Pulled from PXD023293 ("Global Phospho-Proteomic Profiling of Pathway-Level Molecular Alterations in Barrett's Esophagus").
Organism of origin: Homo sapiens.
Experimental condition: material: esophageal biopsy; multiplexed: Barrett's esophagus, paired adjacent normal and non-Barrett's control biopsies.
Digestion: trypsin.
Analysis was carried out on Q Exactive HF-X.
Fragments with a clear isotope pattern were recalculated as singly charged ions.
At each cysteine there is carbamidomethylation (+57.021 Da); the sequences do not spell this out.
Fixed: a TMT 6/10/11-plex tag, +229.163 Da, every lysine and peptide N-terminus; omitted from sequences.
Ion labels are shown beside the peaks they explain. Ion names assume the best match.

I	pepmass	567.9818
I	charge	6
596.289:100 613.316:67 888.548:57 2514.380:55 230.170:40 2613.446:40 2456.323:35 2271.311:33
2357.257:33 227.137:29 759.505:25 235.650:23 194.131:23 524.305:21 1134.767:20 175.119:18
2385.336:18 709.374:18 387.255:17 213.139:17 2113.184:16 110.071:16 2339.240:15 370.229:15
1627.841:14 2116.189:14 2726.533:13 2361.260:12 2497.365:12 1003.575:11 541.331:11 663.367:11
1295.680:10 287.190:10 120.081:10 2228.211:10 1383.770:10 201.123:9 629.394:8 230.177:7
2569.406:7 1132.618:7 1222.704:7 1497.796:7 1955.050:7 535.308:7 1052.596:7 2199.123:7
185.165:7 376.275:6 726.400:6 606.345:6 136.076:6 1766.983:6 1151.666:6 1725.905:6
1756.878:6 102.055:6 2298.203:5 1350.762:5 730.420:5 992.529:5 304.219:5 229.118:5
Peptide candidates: not identified
Neutral mass: 3401.847 Da